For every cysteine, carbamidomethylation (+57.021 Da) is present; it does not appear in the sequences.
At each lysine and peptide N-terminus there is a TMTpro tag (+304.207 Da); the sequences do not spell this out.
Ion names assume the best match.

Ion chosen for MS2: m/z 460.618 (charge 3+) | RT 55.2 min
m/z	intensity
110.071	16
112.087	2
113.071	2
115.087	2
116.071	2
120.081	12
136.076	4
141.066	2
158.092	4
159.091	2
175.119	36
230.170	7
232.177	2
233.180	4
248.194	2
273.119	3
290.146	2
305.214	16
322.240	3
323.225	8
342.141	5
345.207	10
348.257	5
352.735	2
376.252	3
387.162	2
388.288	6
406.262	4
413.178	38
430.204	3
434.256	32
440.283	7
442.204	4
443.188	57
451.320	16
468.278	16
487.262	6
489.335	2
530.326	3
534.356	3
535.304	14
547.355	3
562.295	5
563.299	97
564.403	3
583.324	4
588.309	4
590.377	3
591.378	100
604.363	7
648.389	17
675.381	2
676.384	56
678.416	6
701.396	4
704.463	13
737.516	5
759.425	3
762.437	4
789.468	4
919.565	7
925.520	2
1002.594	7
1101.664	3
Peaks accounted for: 451.32 [y1] | 534.36 [y2] | 591.38 [y3] | 704.46 [y4] | 352.74 [y4++] | 434.26 [b1] | 563.30 [b2] | 676.38 [b3] | 789.47 [b4] | 406.26 [a1] | 535.30 [a2] | 648.39 [a3] | 113.07 [internal GT[Dehydrated]-CO] | 141.07 [internal GT[Dehydrated]] | 305.21 [intact tag]
Best hit: EELLGT[Dehydrated]K
Confidence: good
Modifications: dehydration on T6
Formula: C50[13C]14H108N10[15N]4O18
Theoretical neutral mass: 1378.8317 Da
Intensity explained: 52%
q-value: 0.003
Protein: Mitochondrial ribosomal protein S35 (Mrps35, A0ABK0LF84)
Observed mass: 1378.832 Da

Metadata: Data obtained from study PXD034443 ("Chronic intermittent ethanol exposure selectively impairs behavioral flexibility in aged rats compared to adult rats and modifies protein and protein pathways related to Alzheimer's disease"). Species sampled: Rattus norvegicus. Sample details: material: hippocampus; time: aged (70 weeks old at start); tmt mix: ethanol gavage and water gavage rats; fraction: 1. Proteolysis: trypsin. Acquisition instrument: Q Exactive HF.